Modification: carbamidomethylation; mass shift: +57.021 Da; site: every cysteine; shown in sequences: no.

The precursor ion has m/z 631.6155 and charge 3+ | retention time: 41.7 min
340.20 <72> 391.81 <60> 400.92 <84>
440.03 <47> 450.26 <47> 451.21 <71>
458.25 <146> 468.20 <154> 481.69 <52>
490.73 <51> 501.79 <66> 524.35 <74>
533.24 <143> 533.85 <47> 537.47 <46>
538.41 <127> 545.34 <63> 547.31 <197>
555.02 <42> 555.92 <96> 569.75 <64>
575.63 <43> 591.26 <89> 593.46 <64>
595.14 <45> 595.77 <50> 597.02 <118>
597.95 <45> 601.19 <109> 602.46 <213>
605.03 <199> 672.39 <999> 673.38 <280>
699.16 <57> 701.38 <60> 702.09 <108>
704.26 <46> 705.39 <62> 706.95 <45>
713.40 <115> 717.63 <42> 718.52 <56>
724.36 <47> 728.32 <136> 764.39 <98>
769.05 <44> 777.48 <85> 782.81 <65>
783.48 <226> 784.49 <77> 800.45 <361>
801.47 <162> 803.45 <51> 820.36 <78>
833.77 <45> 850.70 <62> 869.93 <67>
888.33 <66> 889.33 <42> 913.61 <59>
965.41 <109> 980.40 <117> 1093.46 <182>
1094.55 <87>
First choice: KEAESCDCLQGFQIAH (0.99)
Elemental formula: C78H121N23O28S2 | Monoisotopic mass: 1891.8193 Da | Mass error: +2.8 ppm | Bonds covered: 10 of 15 | Precursor neutral mass: 1891.825 Da | Peptide ends: one end was not made by the enzyme
Labelled peaks: y3 (340.20) | y7 2+ (400.92) | y4-H2O (450.26) | b4 (458.25) | y4 (468.20) | b8 2+ (490.73) | y9 2+ (537.47) | b9-H2O 2+ (538.41) | b5 (545.34) | b9 2+ (547.31) | b10-H2O 2+ (602.46) | y6 (672.39) | y6 M+1 (673.38) | b6 (705.39) | b12 2+ (713.40) | y12 2+ (718.52) | b13 2+ (777.48) | y13 2+ (782.81) | y7 (800.45) | y7 M+1 (801.47) | b7 (820.36) | y8 (913.61) | b8 (980.40) | b9 (1093.46) | b9 M+1 (1094.55)

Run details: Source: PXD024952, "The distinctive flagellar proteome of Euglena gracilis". Derived from Euglena gracilis. Sample details: strain: Z1; medium: Hutner's medium; material: flagellar fraction. Proteolysis: trypsin. Fragmentation was carried out by CID, with LTQ Orbitrap Velos as the instrument. Fragment tolerance: 0.5 m/z.